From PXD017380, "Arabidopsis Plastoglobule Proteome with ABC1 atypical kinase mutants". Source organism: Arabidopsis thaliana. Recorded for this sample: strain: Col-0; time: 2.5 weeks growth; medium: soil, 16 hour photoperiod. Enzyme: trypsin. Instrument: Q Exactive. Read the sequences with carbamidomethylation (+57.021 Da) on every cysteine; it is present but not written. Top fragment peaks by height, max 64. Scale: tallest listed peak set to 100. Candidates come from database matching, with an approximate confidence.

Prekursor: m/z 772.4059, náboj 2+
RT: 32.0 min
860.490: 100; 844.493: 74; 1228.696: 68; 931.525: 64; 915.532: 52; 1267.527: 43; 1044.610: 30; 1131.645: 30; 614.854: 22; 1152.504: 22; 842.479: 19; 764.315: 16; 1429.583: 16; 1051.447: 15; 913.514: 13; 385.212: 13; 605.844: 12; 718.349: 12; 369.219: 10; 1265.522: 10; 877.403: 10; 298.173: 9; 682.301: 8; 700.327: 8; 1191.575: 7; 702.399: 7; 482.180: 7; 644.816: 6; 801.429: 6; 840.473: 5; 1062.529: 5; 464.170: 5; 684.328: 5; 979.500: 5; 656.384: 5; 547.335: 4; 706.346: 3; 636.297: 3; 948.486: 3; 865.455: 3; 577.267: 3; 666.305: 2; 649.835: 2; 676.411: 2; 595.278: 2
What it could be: unidentified